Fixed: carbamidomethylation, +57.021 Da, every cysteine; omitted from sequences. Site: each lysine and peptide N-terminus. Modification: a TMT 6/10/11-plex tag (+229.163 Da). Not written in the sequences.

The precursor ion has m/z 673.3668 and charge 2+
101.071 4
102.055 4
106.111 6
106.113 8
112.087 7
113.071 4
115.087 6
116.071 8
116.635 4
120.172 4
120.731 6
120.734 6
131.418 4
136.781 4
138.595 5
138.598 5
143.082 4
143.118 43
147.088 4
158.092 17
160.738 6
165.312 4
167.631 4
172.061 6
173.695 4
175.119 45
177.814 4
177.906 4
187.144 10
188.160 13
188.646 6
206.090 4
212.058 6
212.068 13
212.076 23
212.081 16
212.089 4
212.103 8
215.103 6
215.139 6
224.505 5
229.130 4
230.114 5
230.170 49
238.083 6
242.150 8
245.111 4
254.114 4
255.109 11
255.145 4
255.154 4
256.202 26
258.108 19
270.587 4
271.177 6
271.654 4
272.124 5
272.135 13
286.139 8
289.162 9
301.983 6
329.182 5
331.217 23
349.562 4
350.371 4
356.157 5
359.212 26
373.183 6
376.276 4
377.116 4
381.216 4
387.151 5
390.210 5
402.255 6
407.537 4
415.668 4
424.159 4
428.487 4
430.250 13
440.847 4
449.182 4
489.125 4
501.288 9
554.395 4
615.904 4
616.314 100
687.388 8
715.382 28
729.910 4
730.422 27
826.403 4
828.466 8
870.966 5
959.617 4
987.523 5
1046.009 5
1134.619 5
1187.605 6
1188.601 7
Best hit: EAADVLQTNR (0.99)
Calculated mass: 1344.7200 Da | Precursor error: -0.7 ppm | Share of listed intensity explained: 48% | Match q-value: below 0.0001 | Measured neutral mass: 1344.719 Da | Order not fixed by the main ion series: none
Peak labels: Q immonium = 101.071, E immonium = 102.055, R-17 immonium = 112.087, y(1)-17 = 158.092, y(1) = 175.119, cleaved tag = 230.170, internal AAD = 258.108, y(2)-17 = 272.135, internal ADV = 286.139, y(2) = 289.162, a(1) = 331.217, b(1) = 359.212, y(3)-17 = 373.183, y(3) = 390.210, a(2) = 402.255, b(2) = 430.250, b(3) = 501.288, b(4) = 616.314, a(5) = 687.388, b(5) = 715.382, y(6) = 730.422, b(6) = 828.466, y(9) = 987.523

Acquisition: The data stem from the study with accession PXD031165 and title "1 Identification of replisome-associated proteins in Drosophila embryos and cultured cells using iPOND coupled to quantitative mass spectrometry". Sampled organism(s): Drosophila melanogaster. Conditions of this sample: material: whole embryos; time: 3-5 h after egg laying (post-MZT); extract: iPOND streptavidin pull-down of EdU-labelled nascent chromatin; multiplexed conditions: EdU pulse and thymidine chase replicates. For digestion, trypsin was used. Fragmentation technique: HCD.